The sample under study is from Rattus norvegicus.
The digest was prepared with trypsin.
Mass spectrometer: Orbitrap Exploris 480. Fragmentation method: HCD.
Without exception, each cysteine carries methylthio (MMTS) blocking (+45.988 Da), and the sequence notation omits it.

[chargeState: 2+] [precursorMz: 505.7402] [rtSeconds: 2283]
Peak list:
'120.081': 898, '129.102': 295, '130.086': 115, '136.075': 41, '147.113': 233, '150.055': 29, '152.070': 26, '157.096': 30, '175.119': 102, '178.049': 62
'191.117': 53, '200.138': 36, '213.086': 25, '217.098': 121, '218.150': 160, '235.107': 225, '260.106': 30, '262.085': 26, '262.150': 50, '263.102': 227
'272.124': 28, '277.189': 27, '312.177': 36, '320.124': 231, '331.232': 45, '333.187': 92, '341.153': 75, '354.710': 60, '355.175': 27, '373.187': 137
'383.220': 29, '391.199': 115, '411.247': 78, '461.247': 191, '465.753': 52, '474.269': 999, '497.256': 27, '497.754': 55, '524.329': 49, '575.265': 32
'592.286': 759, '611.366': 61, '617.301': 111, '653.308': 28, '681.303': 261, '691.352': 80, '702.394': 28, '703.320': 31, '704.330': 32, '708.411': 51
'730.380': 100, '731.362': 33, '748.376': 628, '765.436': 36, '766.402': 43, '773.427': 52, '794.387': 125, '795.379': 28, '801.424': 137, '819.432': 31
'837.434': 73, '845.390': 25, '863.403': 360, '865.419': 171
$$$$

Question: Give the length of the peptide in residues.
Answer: The peptide has 9 residues.

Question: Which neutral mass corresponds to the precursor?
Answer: Multiplying (m/z − 1.00728) by 2 gives a neutral mass of 1009.466 Da.

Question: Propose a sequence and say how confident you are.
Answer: FDGVM[+15.9949]QAAR
Match confidence: 98%

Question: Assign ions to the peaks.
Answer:
120.081 imm. F
129.102 int GV-CO
157.096 int GV
175.119 y(1)+
235.107 a(2)+
263.102 b(2)+
272.124 int DGV
320.124 b(3)+
575.265 y(5)-NH3+
592.286 y(5)+
691.352 y(6)+
748.376 y(7)+
845.390 y(8)-H2O+
863.403 y(8)+
Probable co-eluting peptide: RFTM[+15.9949]ELAK [z=2] - y(1)+ 147.113, y(2)+ 218.150, y(3)+ 331.232, b(5)+ 681.303, b(6)+ 794.387, b(7)+ 865.419